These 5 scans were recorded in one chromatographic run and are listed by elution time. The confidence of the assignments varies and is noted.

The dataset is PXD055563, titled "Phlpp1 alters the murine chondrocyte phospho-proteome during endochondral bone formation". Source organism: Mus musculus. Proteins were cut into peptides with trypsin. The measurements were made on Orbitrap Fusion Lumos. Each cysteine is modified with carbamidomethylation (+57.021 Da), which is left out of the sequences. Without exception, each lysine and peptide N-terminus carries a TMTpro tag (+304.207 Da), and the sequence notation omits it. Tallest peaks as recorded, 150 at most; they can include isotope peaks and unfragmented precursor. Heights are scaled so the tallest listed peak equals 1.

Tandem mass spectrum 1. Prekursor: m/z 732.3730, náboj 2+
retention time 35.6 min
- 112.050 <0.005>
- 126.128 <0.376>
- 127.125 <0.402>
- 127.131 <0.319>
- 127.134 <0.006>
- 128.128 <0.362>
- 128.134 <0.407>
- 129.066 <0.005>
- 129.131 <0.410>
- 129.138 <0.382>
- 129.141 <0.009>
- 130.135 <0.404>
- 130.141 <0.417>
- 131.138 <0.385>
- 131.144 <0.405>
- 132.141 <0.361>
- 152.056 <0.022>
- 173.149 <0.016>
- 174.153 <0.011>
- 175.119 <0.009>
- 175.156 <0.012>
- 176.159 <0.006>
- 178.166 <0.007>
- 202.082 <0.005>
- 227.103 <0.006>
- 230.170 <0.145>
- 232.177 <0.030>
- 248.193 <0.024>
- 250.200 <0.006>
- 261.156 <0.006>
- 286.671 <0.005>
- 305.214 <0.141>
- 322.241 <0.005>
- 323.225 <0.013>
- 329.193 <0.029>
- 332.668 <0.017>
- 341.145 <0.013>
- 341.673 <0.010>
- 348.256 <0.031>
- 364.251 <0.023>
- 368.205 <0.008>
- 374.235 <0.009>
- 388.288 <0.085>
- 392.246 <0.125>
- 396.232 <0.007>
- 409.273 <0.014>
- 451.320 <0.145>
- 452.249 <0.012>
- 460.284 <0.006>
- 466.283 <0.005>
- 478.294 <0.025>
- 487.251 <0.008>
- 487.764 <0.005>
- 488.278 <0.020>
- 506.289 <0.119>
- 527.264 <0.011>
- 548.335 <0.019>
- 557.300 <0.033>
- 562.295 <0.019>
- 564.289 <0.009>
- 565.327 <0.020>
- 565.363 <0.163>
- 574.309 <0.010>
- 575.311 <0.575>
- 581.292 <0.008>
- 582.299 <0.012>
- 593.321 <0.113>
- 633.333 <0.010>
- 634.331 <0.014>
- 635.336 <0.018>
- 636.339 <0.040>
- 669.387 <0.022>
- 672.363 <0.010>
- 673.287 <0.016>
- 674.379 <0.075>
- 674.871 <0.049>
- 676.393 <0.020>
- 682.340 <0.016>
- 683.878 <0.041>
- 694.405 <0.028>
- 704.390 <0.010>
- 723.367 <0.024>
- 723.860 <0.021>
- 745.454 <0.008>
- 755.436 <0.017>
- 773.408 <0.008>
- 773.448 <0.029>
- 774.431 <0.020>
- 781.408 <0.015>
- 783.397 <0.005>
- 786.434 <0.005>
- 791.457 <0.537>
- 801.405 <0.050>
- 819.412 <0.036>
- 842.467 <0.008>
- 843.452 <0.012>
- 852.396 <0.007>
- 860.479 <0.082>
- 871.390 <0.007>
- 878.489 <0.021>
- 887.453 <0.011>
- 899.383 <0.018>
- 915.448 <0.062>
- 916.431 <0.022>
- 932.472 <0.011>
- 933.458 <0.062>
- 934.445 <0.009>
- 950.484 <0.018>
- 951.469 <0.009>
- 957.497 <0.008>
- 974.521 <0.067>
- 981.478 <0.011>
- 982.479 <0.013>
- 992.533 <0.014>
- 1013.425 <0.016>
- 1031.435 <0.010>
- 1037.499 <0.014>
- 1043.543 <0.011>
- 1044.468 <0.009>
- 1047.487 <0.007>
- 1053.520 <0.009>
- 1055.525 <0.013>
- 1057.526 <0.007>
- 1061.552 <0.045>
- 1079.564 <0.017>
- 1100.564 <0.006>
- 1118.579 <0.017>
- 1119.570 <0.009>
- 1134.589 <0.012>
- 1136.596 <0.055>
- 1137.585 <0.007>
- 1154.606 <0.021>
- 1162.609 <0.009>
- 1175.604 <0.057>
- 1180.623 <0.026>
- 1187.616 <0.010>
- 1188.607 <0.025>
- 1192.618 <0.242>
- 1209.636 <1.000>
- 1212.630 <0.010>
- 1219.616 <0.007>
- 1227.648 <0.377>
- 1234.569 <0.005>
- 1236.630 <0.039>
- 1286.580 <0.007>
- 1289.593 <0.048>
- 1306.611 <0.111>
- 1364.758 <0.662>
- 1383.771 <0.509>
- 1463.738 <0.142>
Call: SNS(ph)PENK
Certainty: confident, 99%
Mods: phosphorylation on S3; Molecular formula: C46[13C]14H101N12[15N]4O23P; Matched intensity: 60%; Bond coverage: 6 of 6; From protein: WW domain-containing adapter protein with coiled-coil (Wac, Q924H7); Residues: 62-68; Neutral mass: 1462.731 Da
Assignments: 126.13 (reporter), 127.13 (reporter), 127.13 (reporter), 127.13 (reporter), 128.13 (reporter), 128.13 (reporter), 129.13 (reporter), 129.14 (reporter), 129.14 (reporter), 130.14 (reporter), 130.14 (reporter), 131.14 (reporter), 131.14 (reporter), 132.14 (reporter), 305.21 (intact tag), 341.15 (int. PEN), 364.25 (a1+), 392.25 (b1+), 396.23 (y4++), 451.32 (y1+), 478.29 (a2+), 487.76 (y6-H3PO4++), 488.28 (b2-H2O+), 506.29 (b2+), 548.34 (y2-NH3+), 565.36 (y2+), 575.31 (b3-H3PO4+), 672.36 (b4-H3PO4+), 673.29 (b3+), 676.39 (y3-H2O+), 694.41 (y3+), 723.37 (precursor-H2O++), 773.45 (y4-H2O+), 774.43 (y4-NH3+), 791.46 (y4+), 801.41 (b5-H3PO4+), 860.48 (y5-H3PO4+), 871.39 (a5+), 899.38 (b5+), 915.45 (b6-H3PO4+), 974.52 (y6-H3PO4+), 1013.43 (b6+), 1463.74 (precursor+)

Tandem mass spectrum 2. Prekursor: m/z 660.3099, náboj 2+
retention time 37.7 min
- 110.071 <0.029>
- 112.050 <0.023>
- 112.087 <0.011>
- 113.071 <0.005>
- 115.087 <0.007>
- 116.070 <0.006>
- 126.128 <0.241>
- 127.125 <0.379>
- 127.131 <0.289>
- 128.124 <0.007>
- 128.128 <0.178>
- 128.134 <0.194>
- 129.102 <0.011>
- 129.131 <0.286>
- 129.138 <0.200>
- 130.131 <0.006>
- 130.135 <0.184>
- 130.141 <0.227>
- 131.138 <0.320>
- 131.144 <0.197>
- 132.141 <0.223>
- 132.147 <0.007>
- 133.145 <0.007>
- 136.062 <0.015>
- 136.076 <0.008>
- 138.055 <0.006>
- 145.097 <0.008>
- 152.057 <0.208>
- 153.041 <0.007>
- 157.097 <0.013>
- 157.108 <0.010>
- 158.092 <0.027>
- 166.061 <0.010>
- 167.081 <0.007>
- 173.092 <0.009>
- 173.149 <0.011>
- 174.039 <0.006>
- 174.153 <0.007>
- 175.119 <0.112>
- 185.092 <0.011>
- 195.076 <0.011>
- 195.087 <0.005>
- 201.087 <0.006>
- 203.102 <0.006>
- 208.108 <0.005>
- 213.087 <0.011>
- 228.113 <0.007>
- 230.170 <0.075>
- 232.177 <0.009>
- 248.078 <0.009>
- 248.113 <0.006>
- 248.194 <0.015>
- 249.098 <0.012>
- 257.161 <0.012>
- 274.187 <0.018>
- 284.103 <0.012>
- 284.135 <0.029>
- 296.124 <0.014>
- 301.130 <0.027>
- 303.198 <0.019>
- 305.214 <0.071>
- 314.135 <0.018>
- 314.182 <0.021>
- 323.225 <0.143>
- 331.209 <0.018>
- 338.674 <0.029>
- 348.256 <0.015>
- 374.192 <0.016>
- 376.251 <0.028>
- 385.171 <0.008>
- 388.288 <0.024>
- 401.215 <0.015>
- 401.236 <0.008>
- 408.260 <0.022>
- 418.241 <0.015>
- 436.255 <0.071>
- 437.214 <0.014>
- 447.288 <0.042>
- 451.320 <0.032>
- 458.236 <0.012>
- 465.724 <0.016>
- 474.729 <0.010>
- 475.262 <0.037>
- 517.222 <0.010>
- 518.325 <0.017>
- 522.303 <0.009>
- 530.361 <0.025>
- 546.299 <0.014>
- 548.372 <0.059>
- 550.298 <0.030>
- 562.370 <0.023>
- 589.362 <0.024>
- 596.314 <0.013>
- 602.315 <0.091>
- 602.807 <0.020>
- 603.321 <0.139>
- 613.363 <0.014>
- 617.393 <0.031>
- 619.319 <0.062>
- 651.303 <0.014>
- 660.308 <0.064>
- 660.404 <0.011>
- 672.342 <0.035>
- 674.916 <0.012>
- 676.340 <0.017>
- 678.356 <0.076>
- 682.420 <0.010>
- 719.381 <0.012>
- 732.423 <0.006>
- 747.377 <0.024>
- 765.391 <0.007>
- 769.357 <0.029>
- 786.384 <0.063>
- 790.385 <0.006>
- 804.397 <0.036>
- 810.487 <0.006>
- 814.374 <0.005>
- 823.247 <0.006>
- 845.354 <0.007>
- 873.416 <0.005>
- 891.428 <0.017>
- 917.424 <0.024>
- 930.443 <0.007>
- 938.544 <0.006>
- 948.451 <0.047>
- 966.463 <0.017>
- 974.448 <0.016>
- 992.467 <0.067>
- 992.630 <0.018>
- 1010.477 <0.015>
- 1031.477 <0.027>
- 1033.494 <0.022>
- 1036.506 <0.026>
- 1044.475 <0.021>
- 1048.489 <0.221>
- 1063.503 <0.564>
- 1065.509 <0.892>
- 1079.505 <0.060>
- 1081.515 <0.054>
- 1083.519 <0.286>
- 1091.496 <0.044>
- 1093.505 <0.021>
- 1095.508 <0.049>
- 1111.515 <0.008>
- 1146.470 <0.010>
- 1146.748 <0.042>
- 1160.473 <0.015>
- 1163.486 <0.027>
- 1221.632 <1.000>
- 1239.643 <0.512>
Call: MNS(ph)GAGSGVR
Certainty: probable, 90%
Mods: phosphorylation on S3; Molecular formula: C43[13C]7H88N15[15N]2O20PS; Matched intensity: 41%; Bond coverage: 9 of 9; From protein: HECT-type E3 ubiquitin transferase (Herc1, E9PZP8); Residues: 1404-1413; Neutral mass: 1318.605 Da
Assignments: 112.09 (imm R-NH3), 126.13 (reporter), 127.13 (reporter), 127.13 (reporter), 128.12 (reporter), 128.13 (reporter), 128.13 (reporter), 129.13 (reporter), 129.14 (reporter), 130.13 (reporter), 130.14 (reporter), 130.14 (reporter), 131.14 (reporter), 131.14 (reporter), 132.14 (reporter), 132.15 (reporter), 133.15 (reporter), 157.11 (y1-H2O+), 158.09 (y1-NH3+), 175.12 (y1+), 257.16 (y2-NH3+), 274.19 (y2+), 305.21 (intact tag), 314.18 (y3-NH3+), 331.21 (y3+), 401.22 (y4-NH3+), 408.26 (a1+), 418.24 (y4+), 436.26 (b1+), 458.24 (y5-NH3+), 475.26 (y5+), 522.30 (a2+), 546.30 (y6+), 550.30 (b2+), 603.32 (y7+), 619.32 (b3-H3PO4+), 651.30 (precursor-H2O++), 660.31 (precursor++), 672.34 (y8-H3PO4+), 676.34 (b4-H3PO4+), 747.38 (b5-H3PO4+), 786.38 (y9-H3PO4+), 804.40 (b6-H3PO4+), 845.35 (b5+), 891.43 (b7-H3PO4+), 948.45 (b8-H3PO4+)

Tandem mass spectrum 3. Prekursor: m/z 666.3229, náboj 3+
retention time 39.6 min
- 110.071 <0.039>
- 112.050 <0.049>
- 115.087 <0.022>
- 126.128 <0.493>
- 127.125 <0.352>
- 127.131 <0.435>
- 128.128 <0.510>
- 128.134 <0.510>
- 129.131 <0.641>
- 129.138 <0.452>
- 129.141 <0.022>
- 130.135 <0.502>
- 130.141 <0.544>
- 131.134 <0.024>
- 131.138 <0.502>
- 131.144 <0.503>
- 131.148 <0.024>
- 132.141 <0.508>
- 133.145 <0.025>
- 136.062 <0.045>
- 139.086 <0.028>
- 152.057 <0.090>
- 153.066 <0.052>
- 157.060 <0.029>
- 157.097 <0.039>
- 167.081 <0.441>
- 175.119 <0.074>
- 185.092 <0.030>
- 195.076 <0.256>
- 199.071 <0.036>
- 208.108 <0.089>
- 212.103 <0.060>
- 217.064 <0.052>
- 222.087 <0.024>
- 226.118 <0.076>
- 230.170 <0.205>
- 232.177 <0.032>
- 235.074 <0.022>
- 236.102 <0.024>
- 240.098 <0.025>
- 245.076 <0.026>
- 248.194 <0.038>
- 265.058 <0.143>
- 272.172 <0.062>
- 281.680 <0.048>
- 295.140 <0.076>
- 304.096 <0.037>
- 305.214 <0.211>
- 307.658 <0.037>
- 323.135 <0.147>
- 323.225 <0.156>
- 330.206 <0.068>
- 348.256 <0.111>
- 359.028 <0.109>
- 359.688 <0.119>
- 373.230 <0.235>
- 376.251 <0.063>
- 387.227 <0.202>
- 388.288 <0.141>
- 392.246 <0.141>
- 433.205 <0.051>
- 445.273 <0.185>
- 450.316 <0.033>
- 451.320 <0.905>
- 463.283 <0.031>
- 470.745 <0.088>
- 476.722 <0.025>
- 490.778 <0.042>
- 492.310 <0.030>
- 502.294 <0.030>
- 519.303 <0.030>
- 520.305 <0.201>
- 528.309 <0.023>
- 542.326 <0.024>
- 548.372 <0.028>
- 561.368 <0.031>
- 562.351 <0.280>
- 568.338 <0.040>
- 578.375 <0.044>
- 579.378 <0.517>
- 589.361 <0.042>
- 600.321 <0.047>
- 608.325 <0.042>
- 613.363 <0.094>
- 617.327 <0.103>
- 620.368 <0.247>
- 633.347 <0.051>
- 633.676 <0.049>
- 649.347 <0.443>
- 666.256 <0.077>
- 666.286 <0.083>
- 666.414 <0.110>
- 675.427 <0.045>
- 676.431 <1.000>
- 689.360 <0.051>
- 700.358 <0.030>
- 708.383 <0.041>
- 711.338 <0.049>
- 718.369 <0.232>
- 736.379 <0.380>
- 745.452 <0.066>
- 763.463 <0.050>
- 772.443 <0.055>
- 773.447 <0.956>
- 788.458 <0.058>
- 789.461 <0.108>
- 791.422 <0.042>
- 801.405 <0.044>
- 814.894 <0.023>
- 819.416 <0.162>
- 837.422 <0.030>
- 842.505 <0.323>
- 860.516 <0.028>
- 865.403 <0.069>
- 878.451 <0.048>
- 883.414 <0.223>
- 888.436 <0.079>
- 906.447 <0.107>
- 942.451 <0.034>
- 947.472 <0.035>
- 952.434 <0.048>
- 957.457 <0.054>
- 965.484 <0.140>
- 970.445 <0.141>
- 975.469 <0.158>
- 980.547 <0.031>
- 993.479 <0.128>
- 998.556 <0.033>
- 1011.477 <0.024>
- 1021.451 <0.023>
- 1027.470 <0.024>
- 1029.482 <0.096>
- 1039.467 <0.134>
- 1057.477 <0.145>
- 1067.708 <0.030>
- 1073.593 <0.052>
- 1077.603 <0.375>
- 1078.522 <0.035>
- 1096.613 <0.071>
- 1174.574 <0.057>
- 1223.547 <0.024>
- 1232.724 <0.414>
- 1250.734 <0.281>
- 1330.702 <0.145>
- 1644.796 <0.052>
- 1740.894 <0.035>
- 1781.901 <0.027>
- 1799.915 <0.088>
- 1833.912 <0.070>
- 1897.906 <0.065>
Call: SQESM(ox)SSPS(ph)PQK
Certainty: confident, 99%
Mods: oxidation on M5 and phosphorylation on S9; Molecular formula: C67[13C]14H136N17[15N]4O32PS; Matched intensity: 59%; Bond coverage: 10 of 11; From protein: ubiquitinyl hydrolase 1 (Usp31, E9Q6Y8); Residues: 1095-1106; Neutral mass: 1995.947 Da
Assignments: 126.13 (reporter), 127.13 (reporter), 127.13 (reporter), 128.13 (reporter), 128.13 (reporter), 129.13 (reporter), 129.14 (reporter), 129.14 (reporter), 130.14 (reporter), 130.14 (reporter), 131.13 (reporter), 131.14 (reporter), 131.14 (reporter), 131.15 (reporter), 132.14 (reporter), 133.15 (reporter), 281.68 (y2-NH3++), 305.21 (intact tag), 330.21 (y3-NH3++), 373.23 (y4-H3PO4++), 392.25 (b1+), 451.32 (y1+), 470.75 (y5++), 492.31 (a2+), 502.29 (b2-H2O+), 520.31 (b2+), 561.37 (y2-H2O+), 562.35 (y2-NH3+), 579.38 (y2+), 649.35 (b3+), 676.43 (y3+), 708.38 (a4+), 718.37 (b4-H2O+), 736.38 (b4+), 745.45 (y4-H3PO4+), 819.42 (b5-CH4SO+), 842.51 (y5-H3PO4+), 865.40 (b5-H2O+), 883.41 (b5+), 906.45 (b6-CH4SO+), 942.45 (a6+), 952.43 (b6-H2O+), 970.45 (b6+), 993.48 (b7-CH4SO+), 1029.48 (a7+), 1039.47 (b7-H2O+), 1057.48 (b7+), 1223.55 (b9-H3PO4+)

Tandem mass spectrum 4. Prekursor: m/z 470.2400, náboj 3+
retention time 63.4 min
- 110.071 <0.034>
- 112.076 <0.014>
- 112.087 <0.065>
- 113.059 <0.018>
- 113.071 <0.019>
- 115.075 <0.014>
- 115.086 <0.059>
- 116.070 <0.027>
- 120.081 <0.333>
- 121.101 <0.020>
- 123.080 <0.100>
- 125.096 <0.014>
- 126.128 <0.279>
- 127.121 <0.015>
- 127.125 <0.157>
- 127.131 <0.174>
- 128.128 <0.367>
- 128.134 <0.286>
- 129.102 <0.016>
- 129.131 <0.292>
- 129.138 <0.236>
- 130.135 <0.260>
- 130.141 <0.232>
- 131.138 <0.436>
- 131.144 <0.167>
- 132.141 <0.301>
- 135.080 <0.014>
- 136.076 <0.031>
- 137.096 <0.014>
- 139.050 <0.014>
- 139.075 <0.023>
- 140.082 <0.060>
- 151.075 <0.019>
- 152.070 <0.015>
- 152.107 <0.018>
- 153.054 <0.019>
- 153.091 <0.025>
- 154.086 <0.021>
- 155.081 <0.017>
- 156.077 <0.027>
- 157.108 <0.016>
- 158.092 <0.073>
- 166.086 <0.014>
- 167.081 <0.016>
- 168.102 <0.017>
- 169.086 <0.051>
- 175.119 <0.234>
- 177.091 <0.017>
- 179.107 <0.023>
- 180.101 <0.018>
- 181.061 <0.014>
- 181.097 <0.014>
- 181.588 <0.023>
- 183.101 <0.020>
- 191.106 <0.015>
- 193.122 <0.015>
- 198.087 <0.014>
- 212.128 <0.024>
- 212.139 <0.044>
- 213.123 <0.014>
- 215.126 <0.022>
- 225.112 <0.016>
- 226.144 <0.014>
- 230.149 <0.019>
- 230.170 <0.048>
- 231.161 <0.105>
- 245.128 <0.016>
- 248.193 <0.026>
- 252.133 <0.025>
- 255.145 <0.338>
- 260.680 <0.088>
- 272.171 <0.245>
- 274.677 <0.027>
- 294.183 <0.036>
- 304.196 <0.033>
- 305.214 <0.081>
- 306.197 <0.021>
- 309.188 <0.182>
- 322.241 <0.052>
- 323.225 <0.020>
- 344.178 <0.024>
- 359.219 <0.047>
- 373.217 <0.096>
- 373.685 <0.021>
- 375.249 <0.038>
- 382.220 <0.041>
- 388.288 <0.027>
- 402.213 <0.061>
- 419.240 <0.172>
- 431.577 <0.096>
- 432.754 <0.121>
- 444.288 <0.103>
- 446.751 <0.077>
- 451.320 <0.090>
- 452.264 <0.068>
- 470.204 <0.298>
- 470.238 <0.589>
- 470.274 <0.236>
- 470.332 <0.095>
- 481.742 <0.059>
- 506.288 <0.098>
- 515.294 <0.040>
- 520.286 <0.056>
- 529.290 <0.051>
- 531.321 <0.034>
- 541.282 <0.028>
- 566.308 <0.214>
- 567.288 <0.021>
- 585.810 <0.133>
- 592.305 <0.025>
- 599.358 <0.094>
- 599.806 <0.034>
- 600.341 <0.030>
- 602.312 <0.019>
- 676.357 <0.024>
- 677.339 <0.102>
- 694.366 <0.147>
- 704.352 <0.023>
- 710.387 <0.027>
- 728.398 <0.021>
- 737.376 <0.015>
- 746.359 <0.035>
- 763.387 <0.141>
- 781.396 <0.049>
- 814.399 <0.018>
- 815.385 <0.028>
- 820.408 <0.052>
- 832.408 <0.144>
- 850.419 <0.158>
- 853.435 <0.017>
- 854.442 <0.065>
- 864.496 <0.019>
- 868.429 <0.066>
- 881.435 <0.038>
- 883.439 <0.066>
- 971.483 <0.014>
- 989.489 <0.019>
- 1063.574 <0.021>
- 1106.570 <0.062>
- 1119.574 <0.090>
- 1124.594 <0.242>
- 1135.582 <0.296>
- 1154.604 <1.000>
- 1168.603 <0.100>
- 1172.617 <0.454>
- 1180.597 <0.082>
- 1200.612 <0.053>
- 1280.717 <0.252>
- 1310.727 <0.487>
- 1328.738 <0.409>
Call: RSS(ph)QFFPR
Certainty: probable, 95%
Mods: phosphorylation on S3; Molecular formula: C54[13C]7H95N16[15N]2O18P; Matched intensity: 47%; Bond coverage: 7 of 7; From protein: F-BAR and double SH3 domains protein 2 (Fchsd2, Q3USJ8); Residues: 673-680; Neutral mass: 1407.698 Da
Assignments: 112.09 (imm R-NH3), 120.08 (imm F), 126.13 (reporter), 127.12 (reporter), 127.13 (reporter), 127.13 (reporter), 128.13 (reporter), 128.13 (reporter), 129.13 (reporter), 129.14 (reporter), 130.14 (reporter), 130.14 (reporter), 131.14 (reporter), 131.14 (reporter), 132.14 (reporter), 157.11 (y1-H2O+), 158.09 (y1-NH3+), 175.12 (y1+), 231.16 (b1++), 255.15 (y2-NH3+), 272.17 (y2+), 274.68 (b2++), 305.21 (intact tag), 309.19 (b3-H3PO4++), 373.22 (b4-H3PO4++), 402.21 (y3-NH3+), 419.24 (y3+), 446.75 (b5-H3PO4++), 470.24 (precursor+++), 520.29 (b6-H3PO4++), 531.32 (b2-NH3+), 566.31 (y4+), 677.34 (y5-NH3+), 694.37 (y5+), 763.39 (y6-H3PO4+), 850.42 (y7-H3PO4+)

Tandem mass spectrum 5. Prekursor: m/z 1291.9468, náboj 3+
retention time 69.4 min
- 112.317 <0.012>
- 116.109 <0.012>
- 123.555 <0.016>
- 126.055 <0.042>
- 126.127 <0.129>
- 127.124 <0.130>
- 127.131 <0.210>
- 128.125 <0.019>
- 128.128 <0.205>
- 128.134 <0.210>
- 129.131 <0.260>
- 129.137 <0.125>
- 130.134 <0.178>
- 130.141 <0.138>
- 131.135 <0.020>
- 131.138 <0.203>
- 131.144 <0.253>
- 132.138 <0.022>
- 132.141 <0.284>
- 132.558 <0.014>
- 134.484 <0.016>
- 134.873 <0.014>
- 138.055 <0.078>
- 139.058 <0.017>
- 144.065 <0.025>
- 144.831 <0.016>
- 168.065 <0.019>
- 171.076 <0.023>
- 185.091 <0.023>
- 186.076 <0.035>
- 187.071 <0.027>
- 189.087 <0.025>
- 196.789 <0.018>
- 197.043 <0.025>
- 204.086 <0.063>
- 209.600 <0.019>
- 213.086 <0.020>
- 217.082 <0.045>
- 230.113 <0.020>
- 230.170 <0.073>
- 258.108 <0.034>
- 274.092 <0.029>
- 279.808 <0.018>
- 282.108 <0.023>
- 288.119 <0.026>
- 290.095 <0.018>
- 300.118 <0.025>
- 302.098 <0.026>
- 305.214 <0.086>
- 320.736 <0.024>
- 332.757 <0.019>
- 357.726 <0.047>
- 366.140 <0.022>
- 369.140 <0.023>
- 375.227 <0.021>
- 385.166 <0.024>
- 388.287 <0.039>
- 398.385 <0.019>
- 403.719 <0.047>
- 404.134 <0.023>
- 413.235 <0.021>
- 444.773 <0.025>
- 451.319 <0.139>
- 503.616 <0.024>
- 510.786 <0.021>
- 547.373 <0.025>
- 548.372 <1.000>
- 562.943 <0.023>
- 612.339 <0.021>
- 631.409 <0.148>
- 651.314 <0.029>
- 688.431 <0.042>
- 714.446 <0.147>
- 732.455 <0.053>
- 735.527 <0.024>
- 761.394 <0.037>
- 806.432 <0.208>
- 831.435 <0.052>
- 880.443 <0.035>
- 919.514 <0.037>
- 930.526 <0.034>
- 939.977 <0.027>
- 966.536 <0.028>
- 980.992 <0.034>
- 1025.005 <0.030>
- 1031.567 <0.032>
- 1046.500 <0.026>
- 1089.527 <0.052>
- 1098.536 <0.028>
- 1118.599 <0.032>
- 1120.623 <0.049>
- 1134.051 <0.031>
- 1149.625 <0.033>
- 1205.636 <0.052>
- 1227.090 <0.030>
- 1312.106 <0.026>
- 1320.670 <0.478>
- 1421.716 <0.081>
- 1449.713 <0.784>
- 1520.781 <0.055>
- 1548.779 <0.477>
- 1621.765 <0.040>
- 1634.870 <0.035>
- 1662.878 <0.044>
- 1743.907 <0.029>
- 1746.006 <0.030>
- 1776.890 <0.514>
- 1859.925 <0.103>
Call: ERTDLTQGDEVIDTTSEAGETSSTSETT(ph)PK
Certainty: likely, 80%
Neutral mass: 3872.819 Da
Assignments: 126.13 (reporter), 127.12 (reporter), 127.13 (reporter), 128.13 (reporter), 128.13 (reporter), 128.13 (reporter), 129.13 (reporter), 129.14 (reporter), 130.13 (reporter), 130.14 (reporter), 131.14 (reporter), 131.14 (reporter), 131.14 (reporter), 132.14 (reporter), 132.14 (reporter), 171.08 (int. TS-H2O), 187.07 (int. GE), 189.09 (int. TS), 217.08 (int. TD), 230.11 (int. TQ), 258.11 (int. EAG), 288.12 (int. SEA), 302.10 (int. GDE), 305.21 (intact tag), 403.72 (b4++), 451.32 (y1+), 510.79 (b6++), 548.37 (y2+), 631.41 (y3-H3PO4+), 732.46 (y4-H3PO4+), 806.43 (b4+), 831.44 (b12++), 880.44 (b13-NH3++), 919.51 (b5+), 980.99 (b15-H2O++), 1025.01 (b16-NH3++), 1046.50 (y6+), 1089.53 (b17-NH3++), 1205.64 (b8+), 1312.11 (b22-NH3++), 1320.67 (b9+), 1421.72 (a10+), 1449.71 (b10+), 1520.78 (a11+), 1548.78 (b11+), 1776.89 (b13+), 1859.93 (b14-H2O+)